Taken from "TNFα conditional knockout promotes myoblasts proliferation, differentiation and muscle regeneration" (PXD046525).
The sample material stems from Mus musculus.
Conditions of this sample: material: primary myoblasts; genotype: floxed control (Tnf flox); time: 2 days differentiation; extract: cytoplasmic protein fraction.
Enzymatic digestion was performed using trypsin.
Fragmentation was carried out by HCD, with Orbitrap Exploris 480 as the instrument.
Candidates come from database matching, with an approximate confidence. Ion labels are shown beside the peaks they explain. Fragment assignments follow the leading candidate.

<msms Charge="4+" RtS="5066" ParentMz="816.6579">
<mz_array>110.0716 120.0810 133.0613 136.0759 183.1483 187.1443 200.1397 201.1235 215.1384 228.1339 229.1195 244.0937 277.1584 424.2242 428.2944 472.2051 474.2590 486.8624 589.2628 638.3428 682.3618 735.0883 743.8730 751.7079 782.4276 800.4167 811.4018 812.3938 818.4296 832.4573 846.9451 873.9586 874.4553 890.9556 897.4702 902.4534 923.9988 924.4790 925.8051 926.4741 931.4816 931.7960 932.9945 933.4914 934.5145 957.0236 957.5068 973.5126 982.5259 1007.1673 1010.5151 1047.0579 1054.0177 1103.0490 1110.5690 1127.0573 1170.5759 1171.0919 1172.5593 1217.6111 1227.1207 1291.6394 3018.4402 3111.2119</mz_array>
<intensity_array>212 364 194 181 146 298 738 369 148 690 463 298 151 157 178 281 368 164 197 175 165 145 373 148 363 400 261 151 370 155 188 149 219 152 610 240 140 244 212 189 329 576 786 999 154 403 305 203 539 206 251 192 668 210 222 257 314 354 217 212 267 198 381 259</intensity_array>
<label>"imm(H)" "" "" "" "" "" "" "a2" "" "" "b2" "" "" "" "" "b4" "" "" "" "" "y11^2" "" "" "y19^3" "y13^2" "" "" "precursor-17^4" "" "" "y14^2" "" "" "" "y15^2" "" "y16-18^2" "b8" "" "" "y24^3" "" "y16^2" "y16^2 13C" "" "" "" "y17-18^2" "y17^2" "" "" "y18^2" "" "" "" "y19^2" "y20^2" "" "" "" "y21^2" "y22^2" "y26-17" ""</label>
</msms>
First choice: VEQDPLELSC[+57.0215]EVATETVQHTHLSVSWLR
P(correct): 0.90
Modifications: carbamidomethylation on C10; Formula: C141H223N39O48S; Calculated monoisotopic mass: 3262.5928 Da; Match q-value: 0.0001; Organism: Mus musculus; Precursor neutral mass: 3262.602 Da